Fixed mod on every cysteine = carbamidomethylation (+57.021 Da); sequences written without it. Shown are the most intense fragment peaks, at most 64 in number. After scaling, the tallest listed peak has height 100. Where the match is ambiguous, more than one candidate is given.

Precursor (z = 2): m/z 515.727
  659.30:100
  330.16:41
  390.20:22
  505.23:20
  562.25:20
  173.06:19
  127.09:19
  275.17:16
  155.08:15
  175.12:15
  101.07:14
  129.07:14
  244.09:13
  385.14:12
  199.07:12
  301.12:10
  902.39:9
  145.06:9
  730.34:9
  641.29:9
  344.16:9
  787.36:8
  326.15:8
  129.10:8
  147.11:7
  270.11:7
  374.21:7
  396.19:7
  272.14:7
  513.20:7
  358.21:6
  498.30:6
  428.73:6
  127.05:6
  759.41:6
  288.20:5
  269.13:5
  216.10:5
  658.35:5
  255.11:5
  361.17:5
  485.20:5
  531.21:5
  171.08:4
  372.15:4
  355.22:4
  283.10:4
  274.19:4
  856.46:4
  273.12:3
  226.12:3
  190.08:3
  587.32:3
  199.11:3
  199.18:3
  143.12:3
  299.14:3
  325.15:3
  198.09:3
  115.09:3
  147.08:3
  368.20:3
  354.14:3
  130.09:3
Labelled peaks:
* 147.11 = y1
* 275.17 = y3
* 390.20 = y4
* 505.23 = y5
* 562.25 = y6
* 659.30 = y7
* 330.16 = y7^2+
* 730.34 = y8
* 787.36 = y9
* 902.39 = y10
* 129.07 = b2
* 244.09 = b3
* 301.12 = b4
* 372.15 = b5
* 129.10 = y1-H2O
* 130.09 = y1-NH3
* 641.29 = y7-H2O
* 283.10 = b4-H2O
* 354.14 = b5-H2O
* 101.07 = a2
* 216.10 = a3
* 273.12 = a4
* 344.16 = a5
* 127.09 = int PG-CO
* 145.06 = int N(deam)G-CO
* 155.08 = int PG
* 173.06 = int N(deam)G
* 226.12 = int GAP
* 270.11 = int PGN(deam)
* 385.14 = int PGN(deam)D
* 513.20 = int PGN(deam)DGA
Shortlist:
- GAN(deam)GAPGN(deam)DGAK - 0.99
PTMs: deamidation on N3 and deamidation on N8; Formula: C40H63N13O19; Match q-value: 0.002; Protein: Collagen alpha-1(I) chain (COL1A1, P02452); Neutral mass: 1029.439 Da; Order not fixed by the main ion series: G1-A2, G10-A11

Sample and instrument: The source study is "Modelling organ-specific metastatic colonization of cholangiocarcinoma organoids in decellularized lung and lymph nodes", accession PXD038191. The sample analysed here came from Homo sapiens. The peptides come from proteins digested with trypsin. Precursors were fragmented using HCD; instrument: Orbitrap Fusion Lumos.